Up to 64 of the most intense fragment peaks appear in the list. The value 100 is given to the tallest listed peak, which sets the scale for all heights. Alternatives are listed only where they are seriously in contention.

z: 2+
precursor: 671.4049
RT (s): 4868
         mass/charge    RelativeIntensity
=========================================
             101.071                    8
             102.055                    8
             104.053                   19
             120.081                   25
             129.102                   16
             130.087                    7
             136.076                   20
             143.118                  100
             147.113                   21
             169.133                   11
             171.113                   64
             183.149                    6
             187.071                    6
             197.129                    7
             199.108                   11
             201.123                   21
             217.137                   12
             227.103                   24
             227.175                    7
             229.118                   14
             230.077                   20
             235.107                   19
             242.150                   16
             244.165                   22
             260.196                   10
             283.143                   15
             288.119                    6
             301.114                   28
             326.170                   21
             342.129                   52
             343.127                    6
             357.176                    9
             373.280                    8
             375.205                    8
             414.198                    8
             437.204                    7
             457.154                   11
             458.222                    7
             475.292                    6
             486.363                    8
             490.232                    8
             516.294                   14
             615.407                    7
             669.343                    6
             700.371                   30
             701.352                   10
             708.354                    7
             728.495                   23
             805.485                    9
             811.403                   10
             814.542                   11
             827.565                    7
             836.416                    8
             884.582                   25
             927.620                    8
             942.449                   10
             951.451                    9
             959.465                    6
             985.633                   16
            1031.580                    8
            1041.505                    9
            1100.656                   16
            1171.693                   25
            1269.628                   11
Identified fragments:
y1 +K	147.11
y2 +L	260.20
y3 +L	373.28
y4 +L	486.36
y5 +E	615.41
y6 +L	728.50
y7 +V	827.57
y8 +G	884.58
y9 +T	985.63
y10 +D	1100.66
y11 +A	1171.69
b2 +GI	171.11
b3 +A	242.15
b4 +D	357.18
b5 +T	458.22
y1-H2O	129.10
y1-NH3	130.09
a2	143.12
int ADT	288.12
imm. E	102.06
Peptide: GIADTGVLELLLK (prob. 0.99)
Monoisotopic mass: 1340.7915 Da; Cleavages seen: 11 of 12; Protein match: Uncharacterized protein (PSYICH_LOCUS8736, A0A9P0GG16); Neutral mass: 1340.795 Da
Likely also present: IMDQHFGLVLDPEDLMQPIDMPK, 4+, precursor 671.33. Ions: y2 244.17, y3 375.21, y4 490.23, y6 700.37, b8 942.45, y8 959.47, b11 1269.63

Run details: Biological source: Psylliodes chrysocephalus. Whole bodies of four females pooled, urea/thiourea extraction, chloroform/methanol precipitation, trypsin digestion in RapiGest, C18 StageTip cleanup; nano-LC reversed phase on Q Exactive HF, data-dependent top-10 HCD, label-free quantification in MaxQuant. Protease: trypsin. The data were collected using HCD fragmentation.